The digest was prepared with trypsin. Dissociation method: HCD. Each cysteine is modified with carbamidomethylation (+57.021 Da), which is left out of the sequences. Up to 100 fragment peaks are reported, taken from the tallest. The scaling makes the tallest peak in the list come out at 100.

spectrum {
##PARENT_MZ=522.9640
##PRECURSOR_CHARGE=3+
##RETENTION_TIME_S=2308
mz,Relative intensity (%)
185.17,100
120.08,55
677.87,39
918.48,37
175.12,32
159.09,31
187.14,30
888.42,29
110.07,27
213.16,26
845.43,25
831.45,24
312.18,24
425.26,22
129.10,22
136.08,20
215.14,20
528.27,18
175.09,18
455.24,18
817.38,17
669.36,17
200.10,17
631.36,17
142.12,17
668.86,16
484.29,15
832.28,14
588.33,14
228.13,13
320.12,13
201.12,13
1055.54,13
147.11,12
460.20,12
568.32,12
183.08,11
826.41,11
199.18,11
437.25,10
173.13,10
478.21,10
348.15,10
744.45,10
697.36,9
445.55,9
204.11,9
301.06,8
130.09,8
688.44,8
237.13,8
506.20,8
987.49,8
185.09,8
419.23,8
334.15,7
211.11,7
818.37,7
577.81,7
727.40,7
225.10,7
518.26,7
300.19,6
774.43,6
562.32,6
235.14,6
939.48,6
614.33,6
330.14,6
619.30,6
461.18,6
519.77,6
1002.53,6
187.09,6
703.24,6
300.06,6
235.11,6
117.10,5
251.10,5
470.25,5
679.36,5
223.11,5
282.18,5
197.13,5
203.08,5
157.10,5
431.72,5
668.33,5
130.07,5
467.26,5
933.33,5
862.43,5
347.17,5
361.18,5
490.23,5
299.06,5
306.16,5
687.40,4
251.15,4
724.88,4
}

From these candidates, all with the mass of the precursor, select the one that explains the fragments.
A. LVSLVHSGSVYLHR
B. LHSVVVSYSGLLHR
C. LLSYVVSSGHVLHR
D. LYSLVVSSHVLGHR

Answer: A
b and y ions matched to peaks: 15 for A, 6 for B, 4 for C and 3 for D.

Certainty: 99%
Ion assignments:
immonium H	110.07
immonium Y	136.08
y1	175.12
a2	185.17
b2	213.16
b3-H2O	282.18
b3	300.19
y2	312.18
y3	425.26
int. SLVH	437.25
y9^2	528.27
y10^2	577.81
y4	588.33
y12-H2O^2	668.86
y12-H2O^2 isotope	669.36
y12^2	677.87
y5	687.40
y13^2	727.40
y6	774.43
y7	831.45
y8	918.48
y9	1055.54